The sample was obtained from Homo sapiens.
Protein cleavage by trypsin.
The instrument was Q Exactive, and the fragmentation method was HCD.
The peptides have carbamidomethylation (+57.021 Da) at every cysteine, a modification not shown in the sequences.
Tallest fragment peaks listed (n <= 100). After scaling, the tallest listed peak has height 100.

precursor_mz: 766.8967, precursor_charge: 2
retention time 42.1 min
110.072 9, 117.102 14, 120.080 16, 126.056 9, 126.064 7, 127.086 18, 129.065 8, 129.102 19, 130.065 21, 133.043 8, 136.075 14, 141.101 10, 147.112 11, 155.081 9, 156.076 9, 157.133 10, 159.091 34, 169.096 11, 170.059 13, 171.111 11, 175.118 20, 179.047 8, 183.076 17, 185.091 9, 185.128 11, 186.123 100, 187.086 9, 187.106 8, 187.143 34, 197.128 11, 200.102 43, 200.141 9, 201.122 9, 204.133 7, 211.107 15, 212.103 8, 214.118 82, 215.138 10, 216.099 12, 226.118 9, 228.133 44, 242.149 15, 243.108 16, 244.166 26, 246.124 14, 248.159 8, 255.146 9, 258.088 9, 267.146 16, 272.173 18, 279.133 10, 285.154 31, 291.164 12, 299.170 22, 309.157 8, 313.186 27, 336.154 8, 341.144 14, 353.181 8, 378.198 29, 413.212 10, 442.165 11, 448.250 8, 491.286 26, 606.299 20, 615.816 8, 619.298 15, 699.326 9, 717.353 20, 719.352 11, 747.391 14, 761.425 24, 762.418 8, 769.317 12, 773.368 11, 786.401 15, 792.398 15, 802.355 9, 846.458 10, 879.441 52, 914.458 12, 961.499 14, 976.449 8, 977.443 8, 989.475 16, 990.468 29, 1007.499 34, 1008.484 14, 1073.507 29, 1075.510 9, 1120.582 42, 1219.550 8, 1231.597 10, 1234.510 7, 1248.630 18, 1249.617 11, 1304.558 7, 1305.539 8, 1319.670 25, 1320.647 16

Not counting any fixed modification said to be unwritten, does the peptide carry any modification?
Nope.

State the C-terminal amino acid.
Lysine (K).

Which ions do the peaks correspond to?
y1 +K (147.112) | y3 +GS (291.164) | y4 +S (378.198) | y5 +L (491.286) | y6 +D (606.299) | y8 +SV (792.398) | y9 +S (879.441) | y10 +Q (1007.499) | y11 +L (1120.582) | y12 +Q (1248.630) | y13 +A (1319.670) | b2 +NV (214.118) | b3 +A (285.154) | b4 +Q (413.212) | y1-H2O (129.102) | y10-H2O (989.475) | y10-NH3 (990.468) | y12-NH3 (1231.597) | y12-H2O 2+ (615.816) | b3-H2O (267.146) | a2 (186.123) | VAQ internal (299.170) | AQL internal (313.186)

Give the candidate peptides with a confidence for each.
{"NVAQLQSSVDLSGSK": "98%"}